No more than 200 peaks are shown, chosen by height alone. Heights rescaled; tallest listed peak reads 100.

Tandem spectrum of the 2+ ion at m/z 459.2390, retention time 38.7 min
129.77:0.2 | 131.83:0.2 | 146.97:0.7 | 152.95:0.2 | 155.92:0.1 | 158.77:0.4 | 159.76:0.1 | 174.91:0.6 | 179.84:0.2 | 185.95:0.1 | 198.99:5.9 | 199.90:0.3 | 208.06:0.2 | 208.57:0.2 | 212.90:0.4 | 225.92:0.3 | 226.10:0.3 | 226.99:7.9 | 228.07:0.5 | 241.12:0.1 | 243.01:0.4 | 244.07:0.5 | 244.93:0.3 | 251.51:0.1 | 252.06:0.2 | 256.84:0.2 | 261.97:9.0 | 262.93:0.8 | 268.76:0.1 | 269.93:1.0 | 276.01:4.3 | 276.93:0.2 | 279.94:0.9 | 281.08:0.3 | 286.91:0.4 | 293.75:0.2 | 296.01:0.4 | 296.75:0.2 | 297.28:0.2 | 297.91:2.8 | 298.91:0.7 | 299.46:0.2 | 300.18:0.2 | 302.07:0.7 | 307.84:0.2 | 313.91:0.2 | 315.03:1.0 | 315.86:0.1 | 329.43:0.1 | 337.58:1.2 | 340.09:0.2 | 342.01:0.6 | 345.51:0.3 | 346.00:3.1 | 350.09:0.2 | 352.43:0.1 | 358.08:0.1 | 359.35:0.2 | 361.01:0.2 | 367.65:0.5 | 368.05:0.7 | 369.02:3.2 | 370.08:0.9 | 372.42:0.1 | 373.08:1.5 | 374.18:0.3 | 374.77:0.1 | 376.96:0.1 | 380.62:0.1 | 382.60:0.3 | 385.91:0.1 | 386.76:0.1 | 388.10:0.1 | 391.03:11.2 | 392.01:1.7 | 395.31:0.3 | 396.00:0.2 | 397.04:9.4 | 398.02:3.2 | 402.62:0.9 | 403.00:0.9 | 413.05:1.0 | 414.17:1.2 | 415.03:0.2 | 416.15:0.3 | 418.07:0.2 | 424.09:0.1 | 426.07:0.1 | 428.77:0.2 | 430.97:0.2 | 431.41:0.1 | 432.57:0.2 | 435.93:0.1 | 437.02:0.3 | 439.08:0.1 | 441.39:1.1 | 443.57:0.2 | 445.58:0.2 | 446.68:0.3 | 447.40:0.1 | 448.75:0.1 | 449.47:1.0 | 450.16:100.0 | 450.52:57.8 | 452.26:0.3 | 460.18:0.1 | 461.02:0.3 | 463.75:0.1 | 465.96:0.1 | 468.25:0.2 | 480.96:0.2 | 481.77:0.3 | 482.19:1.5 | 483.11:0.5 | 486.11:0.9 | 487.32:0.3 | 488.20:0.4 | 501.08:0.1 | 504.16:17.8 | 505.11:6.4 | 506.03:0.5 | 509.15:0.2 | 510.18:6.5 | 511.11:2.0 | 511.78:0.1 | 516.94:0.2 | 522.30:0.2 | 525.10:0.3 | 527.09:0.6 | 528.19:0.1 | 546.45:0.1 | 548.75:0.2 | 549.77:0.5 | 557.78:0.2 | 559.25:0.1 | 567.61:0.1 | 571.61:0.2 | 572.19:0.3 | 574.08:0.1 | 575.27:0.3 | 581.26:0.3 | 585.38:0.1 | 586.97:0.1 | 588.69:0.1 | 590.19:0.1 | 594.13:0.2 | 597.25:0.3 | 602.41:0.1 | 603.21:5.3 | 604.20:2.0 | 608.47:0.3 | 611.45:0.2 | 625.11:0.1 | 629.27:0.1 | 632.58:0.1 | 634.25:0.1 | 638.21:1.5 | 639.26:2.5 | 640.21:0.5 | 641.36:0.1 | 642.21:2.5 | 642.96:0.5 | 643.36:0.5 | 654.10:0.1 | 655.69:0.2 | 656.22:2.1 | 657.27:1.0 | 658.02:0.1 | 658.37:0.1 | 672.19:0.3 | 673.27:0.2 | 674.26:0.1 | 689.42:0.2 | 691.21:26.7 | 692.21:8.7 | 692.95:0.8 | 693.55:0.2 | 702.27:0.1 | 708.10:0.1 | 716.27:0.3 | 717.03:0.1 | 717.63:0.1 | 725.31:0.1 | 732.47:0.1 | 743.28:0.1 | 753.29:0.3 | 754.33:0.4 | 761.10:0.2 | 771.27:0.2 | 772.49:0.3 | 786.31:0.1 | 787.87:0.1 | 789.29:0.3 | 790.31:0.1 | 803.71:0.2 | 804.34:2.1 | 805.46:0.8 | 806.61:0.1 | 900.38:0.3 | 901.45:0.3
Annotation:
| m/z | ion |
|---|---|
| 261.97 | y2 +DK |
| 391.03 | y3 +E |
| 504.16 | y4 +L |
| 603.21 | y5 +V |
| 656.22 | b5 |
| 297.91 | b2-NH3 |
| 397.04 | b3-NH3 |
| 510.18 | b4-NH3 |
| 639.26 | b5-NH3 |
| 450.16 | parent-H2O 2+ |
| 392.01 | y3 isotope |
| 398.02 | b3-NH3 isotope |
| 505.11 | y4 isotope |
| 511.11 | b4-NH3 isotope |
| 604.20 | y5 isotope |
| 640.21 | b5-NH3 isotope |
| 657.27 | b5 isotope |
Top candidate: QWVLEDK (0.99)
Chemical formula: C42H64N10O13
Monoisotopic mass: 916.4654 Da
Error: -2.2 ppm
Cleavages seen: 4 of 6
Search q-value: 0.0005

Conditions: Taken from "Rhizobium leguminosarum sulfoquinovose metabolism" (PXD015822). organism=Rhizobium cf. leguminosarum. The sample: material: whole cell lysate; treatment: sulfoquinovose. Digestion protease: trypsin. Mass spectrometer: LTQ Orbitrap Elite. Fragmentation method: CID. Fragment tolerance: 0.5 m/z.